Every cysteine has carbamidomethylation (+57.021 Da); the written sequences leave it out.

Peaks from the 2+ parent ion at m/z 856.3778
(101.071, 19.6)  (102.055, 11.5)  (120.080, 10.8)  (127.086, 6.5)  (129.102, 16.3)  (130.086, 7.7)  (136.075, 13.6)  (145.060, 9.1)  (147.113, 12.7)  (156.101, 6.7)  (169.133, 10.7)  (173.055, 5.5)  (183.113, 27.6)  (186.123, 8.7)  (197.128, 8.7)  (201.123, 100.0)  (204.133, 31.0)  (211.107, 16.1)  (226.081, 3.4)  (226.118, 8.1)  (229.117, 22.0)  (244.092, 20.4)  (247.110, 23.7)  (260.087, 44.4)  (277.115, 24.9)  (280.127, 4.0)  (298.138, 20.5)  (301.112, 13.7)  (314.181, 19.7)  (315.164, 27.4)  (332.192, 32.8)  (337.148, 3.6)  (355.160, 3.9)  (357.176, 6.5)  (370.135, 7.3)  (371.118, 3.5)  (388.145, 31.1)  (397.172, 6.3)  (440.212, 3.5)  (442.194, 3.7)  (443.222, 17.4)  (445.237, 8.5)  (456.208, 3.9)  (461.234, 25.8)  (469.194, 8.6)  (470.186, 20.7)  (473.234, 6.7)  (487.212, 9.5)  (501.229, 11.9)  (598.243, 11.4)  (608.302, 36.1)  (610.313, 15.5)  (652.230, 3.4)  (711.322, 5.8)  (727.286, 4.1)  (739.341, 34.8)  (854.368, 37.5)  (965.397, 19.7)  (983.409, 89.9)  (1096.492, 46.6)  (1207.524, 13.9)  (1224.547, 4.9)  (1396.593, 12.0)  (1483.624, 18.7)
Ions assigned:
ion	m/z
a2	201.123
y8	983.409
y9	1096.492
internal SGD	260.087
y7	854.368
y5	608.302
y6	739.341
y3	332.192
internal SGDQ	388.145
y2	204.133
y3-NH3	315.164
y4	461.234
internal FE	277.115
b2	229.117
b5-H2O	470.186
b3-H2O	298.138
internal DQ	244.092
y3-H2O	314.181
y8-H2O	965.397
Q immonium	101.071
y13	1483.624
y4-H2O	443.222
y1-H2O	129.102
b2-H2O	211.107
y10-NH3	1207.524
internal GDQ	301.112
y1	147.113
y12	1396.593
a1	102.055
b6-H2O	598.243
F immonium	120.080
internal SG	145.060
y2-H2O	186.123
y1-NH3	130.086
internal DQI	357.176
b7-H2O	711.322
internal GD	173.055
y10	1224.547
b4-H2O	355.160
Potential peptides: {"EVSGDQIEDMFEQGK": "99%"}
Modified residues: none
Molecular formula: C71H110N18O29S
Precursor mass error: +0.2 ppm
Bond coverage: 12 of 14
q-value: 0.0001
Protein: Syntaxin-11 (STX11, O75558)
Location: 171-185
Precursor neutral mass: 1710.741 Da
Order not fixed by the main ion series: E1-V2, G4-D5

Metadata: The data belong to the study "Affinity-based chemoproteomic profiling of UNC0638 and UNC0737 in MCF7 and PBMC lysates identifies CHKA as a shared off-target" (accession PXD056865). Derived from Homo sapiens. The sample: strain: peripheral blood mononuclear cells; material: whole cell lysate; extract: affinity pull-down on immobilised UNC0965 (biotinylated UNC0638). Protein digestion was performed with trypsin. Instrument | Q Exactive. These are deconvoluted peaks, so an ion of higher charge, the precursor included, can appear at its 1+ m/z.